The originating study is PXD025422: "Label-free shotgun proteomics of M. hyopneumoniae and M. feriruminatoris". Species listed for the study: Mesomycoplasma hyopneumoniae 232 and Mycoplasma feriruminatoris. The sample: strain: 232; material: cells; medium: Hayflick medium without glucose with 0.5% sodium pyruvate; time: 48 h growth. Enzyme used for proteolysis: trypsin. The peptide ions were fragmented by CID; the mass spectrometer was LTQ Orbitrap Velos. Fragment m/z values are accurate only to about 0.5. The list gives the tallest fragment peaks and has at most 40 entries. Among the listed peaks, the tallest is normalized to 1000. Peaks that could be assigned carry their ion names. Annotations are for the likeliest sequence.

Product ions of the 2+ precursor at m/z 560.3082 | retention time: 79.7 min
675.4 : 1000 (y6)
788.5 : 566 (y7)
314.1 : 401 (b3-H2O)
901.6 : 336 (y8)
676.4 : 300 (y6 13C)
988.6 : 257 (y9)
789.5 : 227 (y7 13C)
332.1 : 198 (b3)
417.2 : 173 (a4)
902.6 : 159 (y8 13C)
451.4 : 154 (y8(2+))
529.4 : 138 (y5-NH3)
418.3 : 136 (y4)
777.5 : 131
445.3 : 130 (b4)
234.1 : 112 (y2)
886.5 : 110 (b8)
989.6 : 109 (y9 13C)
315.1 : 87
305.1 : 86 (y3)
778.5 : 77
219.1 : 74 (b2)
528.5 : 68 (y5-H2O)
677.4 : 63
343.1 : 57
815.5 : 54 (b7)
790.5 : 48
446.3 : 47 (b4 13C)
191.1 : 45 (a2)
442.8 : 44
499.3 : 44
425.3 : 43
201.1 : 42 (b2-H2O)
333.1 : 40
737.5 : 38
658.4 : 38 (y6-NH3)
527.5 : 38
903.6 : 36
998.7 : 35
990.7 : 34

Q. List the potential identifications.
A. MSLIEQLASK
P(correct): 99%
Could also be: none